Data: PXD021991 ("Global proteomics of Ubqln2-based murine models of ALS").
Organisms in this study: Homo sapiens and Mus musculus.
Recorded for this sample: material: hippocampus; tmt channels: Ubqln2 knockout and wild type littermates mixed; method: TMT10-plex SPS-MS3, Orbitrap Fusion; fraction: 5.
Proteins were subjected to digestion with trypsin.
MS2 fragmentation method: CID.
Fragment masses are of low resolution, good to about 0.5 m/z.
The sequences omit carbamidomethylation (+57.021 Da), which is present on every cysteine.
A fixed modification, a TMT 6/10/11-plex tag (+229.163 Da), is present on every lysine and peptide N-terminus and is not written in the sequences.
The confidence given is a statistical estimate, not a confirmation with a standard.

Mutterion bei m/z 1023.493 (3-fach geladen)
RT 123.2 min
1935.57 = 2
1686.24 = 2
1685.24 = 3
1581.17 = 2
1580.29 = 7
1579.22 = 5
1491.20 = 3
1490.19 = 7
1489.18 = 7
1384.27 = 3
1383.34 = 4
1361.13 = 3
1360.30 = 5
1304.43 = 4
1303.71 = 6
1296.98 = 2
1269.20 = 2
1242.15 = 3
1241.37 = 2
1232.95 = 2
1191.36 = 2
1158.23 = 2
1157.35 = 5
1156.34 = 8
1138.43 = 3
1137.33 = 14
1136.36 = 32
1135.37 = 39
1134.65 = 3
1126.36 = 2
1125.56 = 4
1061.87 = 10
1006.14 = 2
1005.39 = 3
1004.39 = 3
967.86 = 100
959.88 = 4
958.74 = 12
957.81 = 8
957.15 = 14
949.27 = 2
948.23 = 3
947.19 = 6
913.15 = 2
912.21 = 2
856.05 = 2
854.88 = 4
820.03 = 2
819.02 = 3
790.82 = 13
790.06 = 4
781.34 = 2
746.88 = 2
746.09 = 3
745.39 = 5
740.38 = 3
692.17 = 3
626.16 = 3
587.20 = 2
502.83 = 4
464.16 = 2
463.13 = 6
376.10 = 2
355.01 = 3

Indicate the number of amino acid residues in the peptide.
23 residues in total.

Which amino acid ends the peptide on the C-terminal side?
That is lysine (K).

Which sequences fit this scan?
1. EEVTMQGMPQEPVNIEDGDNYSK, 99%

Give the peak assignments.
y1 376.10
y2 463.13
y2 isotope 464.16
b3 587.20
y3 626.16
y10(2+) 692.17
y4 740.38
b11(2+) 745.39
y12(2+) 790.82
b5 819.02
b5 isotope 820.03
y13(2+) 854.88
y6 912.21
y6 isotope 913.15
b6 947.19
b6 isotope 948.23
b15(2+) 957.15
y15-17(2+) or y15-18(2+) 958.74
y15(2+) 967.86
b7 1004.39
y17(2+) 1061.87
y18(2+) 1125.56
b8 1135.37
b8 isotope 1136.36
y8 1156.34
y8 isotope 1157.35
b21(2+) 1303.71
b10 1360.30
b10 isotope 1361.13
y10 1383.34
y10 isotope 1384.27

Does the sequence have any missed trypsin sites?
None were missed.

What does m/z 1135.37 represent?
The m/z 1135.37 peak is b8, meaning the first 8 residues (EEVTMQGM), charge 1+.